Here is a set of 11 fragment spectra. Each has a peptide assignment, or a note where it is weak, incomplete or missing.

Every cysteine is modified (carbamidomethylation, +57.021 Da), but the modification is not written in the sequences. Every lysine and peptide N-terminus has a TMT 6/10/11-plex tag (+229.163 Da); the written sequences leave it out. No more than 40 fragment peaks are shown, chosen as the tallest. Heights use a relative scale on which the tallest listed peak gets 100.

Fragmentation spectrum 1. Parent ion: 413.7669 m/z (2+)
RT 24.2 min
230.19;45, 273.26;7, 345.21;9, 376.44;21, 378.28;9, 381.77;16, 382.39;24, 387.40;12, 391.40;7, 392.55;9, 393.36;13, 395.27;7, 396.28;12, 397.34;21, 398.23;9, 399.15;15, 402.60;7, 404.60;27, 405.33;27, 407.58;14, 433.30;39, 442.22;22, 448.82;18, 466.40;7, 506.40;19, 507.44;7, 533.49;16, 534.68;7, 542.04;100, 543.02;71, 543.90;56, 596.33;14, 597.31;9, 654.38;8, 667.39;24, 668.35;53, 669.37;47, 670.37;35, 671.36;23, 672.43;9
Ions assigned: none
Candidates: no confident match
Observed mass: 825.519 Da

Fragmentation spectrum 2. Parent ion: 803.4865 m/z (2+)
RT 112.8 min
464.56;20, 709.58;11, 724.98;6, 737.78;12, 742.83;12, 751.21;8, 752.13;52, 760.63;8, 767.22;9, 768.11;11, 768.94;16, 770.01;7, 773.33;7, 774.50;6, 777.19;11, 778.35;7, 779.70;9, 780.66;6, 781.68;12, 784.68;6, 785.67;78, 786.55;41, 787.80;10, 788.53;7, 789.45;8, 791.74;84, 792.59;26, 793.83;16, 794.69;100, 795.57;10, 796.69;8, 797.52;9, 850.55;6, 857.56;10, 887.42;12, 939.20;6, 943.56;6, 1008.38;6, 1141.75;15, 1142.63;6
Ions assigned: none
Candidates: no confident match
Observed mass: 1604.958 Da

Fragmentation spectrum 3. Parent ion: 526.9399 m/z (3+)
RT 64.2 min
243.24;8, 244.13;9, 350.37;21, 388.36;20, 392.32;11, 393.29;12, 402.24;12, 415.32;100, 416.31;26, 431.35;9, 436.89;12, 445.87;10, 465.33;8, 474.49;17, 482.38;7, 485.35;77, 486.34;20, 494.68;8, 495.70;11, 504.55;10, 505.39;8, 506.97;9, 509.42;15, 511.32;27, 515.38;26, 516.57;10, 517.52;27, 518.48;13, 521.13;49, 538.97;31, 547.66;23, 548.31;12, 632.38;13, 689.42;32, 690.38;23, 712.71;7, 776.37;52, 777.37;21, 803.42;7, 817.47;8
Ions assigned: none
Candidates: no peptide assigned
Observed mass: 1577.798 Da

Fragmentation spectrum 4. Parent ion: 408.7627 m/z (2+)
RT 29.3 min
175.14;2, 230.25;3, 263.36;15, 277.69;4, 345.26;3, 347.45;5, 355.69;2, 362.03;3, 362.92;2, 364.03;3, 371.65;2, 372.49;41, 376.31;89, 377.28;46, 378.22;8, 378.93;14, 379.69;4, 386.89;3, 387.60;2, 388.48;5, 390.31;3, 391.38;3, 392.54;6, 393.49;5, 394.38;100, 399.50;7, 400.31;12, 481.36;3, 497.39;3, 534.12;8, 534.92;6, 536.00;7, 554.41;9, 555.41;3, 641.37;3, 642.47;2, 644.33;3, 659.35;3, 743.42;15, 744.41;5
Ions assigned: none
Candidates: no confident match
Observed mass: 815.511 Da

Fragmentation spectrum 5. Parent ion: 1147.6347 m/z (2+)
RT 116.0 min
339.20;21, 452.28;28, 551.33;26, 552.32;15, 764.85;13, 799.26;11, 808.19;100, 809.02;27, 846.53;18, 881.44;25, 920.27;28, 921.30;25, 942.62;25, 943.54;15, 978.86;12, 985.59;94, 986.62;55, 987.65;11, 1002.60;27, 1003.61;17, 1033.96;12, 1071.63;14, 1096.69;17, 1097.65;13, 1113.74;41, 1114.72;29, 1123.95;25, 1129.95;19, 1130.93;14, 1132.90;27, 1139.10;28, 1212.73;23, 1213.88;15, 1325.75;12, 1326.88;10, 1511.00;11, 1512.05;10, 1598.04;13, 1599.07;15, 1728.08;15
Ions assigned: none
Candidates: no confident match
Observed mass: 2293.255 Da

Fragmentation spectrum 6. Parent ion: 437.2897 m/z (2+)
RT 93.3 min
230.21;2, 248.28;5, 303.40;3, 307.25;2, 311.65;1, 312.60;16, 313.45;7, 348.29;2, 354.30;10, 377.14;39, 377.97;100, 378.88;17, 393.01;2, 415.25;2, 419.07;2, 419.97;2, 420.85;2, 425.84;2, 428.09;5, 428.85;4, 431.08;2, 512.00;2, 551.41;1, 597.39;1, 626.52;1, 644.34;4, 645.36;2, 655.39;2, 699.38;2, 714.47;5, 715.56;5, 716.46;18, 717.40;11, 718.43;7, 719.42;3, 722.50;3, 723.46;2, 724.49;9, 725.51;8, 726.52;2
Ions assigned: none
Candidates: unidentified
Observed mass: 872.565 Da

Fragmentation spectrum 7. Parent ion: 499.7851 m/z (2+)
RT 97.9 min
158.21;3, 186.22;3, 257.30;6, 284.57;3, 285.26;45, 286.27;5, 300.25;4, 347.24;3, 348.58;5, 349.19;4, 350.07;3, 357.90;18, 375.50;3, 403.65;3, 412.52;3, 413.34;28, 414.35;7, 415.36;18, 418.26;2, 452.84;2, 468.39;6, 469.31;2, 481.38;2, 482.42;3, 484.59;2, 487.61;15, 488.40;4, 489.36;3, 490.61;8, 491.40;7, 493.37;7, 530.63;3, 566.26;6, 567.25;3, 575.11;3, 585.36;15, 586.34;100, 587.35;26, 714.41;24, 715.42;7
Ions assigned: none
Candidates: not identified
Observed mass: 997.556 Da

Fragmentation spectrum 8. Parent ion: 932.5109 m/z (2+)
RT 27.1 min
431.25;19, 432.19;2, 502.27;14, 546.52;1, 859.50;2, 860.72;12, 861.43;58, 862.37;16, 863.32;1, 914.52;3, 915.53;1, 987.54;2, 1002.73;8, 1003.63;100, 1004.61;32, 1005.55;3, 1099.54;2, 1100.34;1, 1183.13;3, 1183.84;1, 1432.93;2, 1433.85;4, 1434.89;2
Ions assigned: none
Candidates: no peptide assigned
Observed mass: 1863.007 Da

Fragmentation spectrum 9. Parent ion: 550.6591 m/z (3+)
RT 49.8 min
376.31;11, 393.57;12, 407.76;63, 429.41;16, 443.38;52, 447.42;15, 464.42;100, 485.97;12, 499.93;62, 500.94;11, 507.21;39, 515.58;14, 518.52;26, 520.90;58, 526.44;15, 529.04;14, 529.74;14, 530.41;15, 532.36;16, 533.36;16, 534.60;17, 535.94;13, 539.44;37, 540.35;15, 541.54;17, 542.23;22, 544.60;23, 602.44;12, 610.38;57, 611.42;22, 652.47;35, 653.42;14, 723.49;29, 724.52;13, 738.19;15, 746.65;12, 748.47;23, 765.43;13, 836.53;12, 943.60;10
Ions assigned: none
Candidates: none found
Observed mass: 1648.955 Da

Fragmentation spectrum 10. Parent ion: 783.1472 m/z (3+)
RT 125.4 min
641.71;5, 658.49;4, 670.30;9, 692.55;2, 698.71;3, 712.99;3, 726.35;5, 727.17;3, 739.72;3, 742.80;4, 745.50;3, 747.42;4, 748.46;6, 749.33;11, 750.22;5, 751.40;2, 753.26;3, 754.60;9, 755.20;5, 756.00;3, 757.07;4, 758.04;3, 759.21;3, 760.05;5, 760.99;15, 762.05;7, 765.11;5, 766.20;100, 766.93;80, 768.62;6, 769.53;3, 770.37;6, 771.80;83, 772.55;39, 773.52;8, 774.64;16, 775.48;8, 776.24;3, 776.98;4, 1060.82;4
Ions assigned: none
Candidates: not identified
Observed mass: 2346.420 Da

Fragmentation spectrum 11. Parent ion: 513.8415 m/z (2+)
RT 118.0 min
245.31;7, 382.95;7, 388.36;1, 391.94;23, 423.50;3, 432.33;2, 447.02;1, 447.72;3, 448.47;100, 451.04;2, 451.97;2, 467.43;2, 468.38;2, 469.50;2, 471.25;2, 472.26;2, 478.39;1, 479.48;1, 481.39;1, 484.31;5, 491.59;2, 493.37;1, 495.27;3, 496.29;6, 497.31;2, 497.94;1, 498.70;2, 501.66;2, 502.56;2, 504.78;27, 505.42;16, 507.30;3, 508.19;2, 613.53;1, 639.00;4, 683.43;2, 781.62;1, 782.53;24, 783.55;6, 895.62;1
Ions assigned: y2 +LI at 245.31, b5 at 683.43, b6 +V at 782.53, y5-H2O at 484.31, b3-H2O at 507.30, precursor-H2O++ at 504.78, b6 iso1 at 783.55
Candidates:
  VPVASVLI	30%
  VPVASVLL	30%
Observed mass: 1025.668 Da

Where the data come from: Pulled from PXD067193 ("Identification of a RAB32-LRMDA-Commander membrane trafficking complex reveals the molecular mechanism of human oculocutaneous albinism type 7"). The sample was sourced from Homo sapiens. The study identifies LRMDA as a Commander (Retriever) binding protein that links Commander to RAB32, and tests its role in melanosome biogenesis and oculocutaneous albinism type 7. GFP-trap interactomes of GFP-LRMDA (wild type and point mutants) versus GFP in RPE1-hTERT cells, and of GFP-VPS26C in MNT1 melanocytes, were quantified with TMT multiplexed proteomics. Proteins were cut into peptides with trypsin. The spectra were recorded with CID fragmentation. Fragment tolerance: 0.5 m/z.